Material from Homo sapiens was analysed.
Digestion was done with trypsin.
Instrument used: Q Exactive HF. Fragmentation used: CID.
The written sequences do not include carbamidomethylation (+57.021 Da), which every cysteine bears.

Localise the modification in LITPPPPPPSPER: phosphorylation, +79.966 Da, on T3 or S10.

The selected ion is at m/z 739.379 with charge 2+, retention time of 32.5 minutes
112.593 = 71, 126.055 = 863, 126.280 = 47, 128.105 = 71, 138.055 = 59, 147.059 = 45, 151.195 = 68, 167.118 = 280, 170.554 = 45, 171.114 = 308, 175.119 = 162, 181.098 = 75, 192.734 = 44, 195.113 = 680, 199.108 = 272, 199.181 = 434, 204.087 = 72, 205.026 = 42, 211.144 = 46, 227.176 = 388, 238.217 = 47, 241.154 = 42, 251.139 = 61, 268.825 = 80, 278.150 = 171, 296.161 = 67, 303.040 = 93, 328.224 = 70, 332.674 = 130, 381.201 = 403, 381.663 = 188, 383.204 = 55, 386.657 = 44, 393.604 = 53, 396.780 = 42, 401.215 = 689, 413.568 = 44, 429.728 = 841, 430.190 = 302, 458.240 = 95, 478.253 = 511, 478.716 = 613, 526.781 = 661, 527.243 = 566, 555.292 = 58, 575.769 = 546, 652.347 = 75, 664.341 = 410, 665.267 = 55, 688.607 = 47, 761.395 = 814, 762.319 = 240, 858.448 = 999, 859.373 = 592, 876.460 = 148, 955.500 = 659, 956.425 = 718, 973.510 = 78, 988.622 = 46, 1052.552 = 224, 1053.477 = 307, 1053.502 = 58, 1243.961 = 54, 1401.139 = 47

Answer: S10 (LITPPPPPPS(+79.97)PER). A fit to y8++ at 478.716, y7+ at 859.373 and y8+ at 956.425 is obtained with S10 and not with T3.

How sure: 0.99
Assigned peaks: y1+ (175.119), y3+ (401.215), y5+ (665.267), y6+ (762.319), y6++ (381.663), y7+ (859.373), y7++ (430.190), y8+ (956.425), y8++ (478.716), y9+ (1053.477), y9++ (527.243), y10++ (575.769), b2+ (227.176), b3+ (328.224), y3-H2O+ (383.204), y6-H3PO4+ (664.341), y6-H3PO4++ (332.674), y7-H3PO4+ (761.395), y7-H3PO4++ (381.201), y8-H3PO4+ (858.448), y8-H3PO4++ (429.728), y9-H3PO4+ (955.500), y9-H3PO4++ (478.253), y10-H3PO4+ (1052.552), y10-H3PO4++ (526.781), a2+ (199.181), int. PP-CO (167.118), int. TP-CO (171.114), int. TP-H2O (181.098), int. PP (195.113), int. TP (199.108), int. TPP-H2O (278.150), int. TPP (296.161)